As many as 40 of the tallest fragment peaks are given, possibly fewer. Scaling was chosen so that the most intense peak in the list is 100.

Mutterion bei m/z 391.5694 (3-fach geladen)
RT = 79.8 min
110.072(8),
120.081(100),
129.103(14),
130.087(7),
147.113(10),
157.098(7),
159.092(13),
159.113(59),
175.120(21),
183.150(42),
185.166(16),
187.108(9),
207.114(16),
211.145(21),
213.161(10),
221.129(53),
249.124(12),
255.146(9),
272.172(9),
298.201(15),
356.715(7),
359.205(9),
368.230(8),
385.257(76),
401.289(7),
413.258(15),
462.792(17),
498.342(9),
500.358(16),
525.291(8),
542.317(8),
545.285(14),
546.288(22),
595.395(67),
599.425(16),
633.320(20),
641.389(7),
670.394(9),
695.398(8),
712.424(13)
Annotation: 175.120 y1 | 272.172 y2 | 542.317 y5 | 641.389 y6 | 712.424 y7 | 356.715 y7(2+) | 413.258 y8(2+) | 462.792 y9(2+) | 249.124 b2 | 255.146 y2-17 | 525.291 y5-17 | 695.398 y7-17 | 670.394 b7-18 | 221.129 a2 | 120.081 immonium F
Best candidate: TFVIAVGGRPR
Assignment confidence: 99%
Competing matches: none
Chemical formula: C53H89N17O13
Calculated mass: 1171.6826 Da
Precursor mass error: +3.2 ppm
Share of listed intensity explained: 37%
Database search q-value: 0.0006
Protein match: Thioredoxin reductase 1, mitochondrial (Trxr1, P91938)
Location: 258-268
Protein's organism: Drosophila melanogaster
Observed mass: 1171.686 Da
Stretches of unproven order: T1-F2, G7-R9

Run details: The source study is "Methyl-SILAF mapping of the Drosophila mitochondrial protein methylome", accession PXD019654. The sample derives from Drosophila melanogaster. Peptides were generated by digestion with trypsin. Precursor fragmentation: HCD.